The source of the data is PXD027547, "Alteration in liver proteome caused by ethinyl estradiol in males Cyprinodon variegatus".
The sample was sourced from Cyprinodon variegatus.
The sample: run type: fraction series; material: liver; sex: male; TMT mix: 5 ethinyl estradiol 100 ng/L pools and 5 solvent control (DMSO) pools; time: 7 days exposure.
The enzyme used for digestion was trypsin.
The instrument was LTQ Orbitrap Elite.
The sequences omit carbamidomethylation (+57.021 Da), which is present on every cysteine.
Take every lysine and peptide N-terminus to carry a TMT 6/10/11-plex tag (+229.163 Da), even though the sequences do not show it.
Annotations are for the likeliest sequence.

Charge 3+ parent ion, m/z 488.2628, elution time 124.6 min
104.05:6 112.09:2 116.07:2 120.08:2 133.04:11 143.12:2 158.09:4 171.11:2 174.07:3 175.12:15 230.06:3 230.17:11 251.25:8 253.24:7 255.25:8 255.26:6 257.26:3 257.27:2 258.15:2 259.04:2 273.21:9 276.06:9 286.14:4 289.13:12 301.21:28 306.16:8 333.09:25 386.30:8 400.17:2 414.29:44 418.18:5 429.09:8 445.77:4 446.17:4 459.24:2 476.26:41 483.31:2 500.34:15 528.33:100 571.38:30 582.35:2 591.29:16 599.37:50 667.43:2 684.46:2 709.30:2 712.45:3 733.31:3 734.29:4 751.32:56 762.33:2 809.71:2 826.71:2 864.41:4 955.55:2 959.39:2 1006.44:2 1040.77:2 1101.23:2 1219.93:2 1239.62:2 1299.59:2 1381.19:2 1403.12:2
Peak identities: 104.05 Imm-M | 112.09 Imm-R-NH3 | 133.04 Imm-C(cam) | 143.12 GL-CO internal | 158.09 y1-NH3 | 171.11 GL internal | 175.12 y1 | 230.17 cleaved tag | 273.21 a1 | 276.06 CD internal | 286.14 DGL internal | 289.13 y2-NH3 | 301.21 b1 | 306.16 y2 | 333.09 CDG internal | 386.30 a2 | 414.29 b2 | 446.17 LCDG internal | 459.24 y4-NH3 | 476.26 y4 | 500.34 a3 | 528.33 b3 | 571.38 a4 | 582.35 b4-NH3 | 591.29 y5 | 599.37 b4 | 684.46 a5 | 712.45 b5 | 733.31 y6-H2O | 734.29 y6-NH3 | 751.32 y6 | 864.41 y7
Top hit: ALNALCDGLMR (99%)
Mods: only the fixed ones
Chemical formula: C58[13C]4H108N17[15N]O18S2
Explained intensity: 85%
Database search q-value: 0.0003
Protein match: Enoyl-CoA hydratase, mitochondrial (A0A3Q2FGB0)
Protein's organism: Cyprinodon variegatus
Observed mass: 1461.767 Da
Order not shown by the fragments: G8-L9